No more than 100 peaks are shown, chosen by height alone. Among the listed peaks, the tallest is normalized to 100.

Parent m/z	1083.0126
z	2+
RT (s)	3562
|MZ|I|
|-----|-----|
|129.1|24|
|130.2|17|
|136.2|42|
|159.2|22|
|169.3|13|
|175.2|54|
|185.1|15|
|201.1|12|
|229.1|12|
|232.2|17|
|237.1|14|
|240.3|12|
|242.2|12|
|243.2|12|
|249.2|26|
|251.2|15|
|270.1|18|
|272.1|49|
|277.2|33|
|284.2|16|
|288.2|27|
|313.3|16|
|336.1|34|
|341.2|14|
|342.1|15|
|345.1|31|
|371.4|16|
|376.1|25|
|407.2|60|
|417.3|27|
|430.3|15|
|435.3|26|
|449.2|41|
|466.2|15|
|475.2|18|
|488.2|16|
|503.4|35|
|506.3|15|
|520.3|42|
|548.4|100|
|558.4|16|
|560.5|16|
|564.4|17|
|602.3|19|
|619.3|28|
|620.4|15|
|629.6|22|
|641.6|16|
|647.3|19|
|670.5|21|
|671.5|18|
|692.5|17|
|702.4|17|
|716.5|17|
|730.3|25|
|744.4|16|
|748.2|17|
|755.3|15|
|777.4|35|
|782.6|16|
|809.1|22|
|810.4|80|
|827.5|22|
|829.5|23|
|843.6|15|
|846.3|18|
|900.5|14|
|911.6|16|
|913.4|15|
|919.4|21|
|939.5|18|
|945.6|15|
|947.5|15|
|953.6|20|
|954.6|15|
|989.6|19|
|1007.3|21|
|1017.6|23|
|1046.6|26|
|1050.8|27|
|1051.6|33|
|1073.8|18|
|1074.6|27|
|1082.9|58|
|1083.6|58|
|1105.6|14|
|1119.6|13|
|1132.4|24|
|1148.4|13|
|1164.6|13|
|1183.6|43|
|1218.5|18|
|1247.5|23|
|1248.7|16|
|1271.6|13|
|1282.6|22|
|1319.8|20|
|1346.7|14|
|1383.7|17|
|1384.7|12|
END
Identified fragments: 129.1: a2 | 136.2: imm Y | 175.2: y1 | 272.1: b3 | 288.2: y2 | 407.2: a4 | 417.3: y3 | 435.3: b4 | 548.4: b5 | 564.4: y4 | 619.3: a6 | 647.3: b6 | 692.5: y5 | 829.5: y6 | 900.5: b9-H2O | 947.5: y16²⁺ | 1017.6: y8 | 1132.4: y9 | 1247.5: y10 | 1248.7: y10 iso1 | 1346.7: y11
Top hit: VGDYLVATVDDSTHQM[+15.9949]EIR, probability 0.99
PTMs: oxidation on M16
Molecular formula: C91H145N25O34S
Calculated mass: 2164.0106 Da
Bonds covered: 14 of 18
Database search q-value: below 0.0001
Order not shown by the fragments: V1-D3, A7-T8, S12-T13

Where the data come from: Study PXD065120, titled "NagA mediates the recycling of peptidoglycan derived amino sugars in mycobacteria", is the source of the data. Organism of origin: Mycolicibacterium smegmatis. The sample: material: whole cells; medium: Middlebrook 7H9; time: mid-exponential phase (OD600 0.8); genotype: wild type. The peptides come from proteins digested with trypsin. The peptides were measured on Orbitrap Fusion. MS2 resolution: low (0.5 m/z tolerance).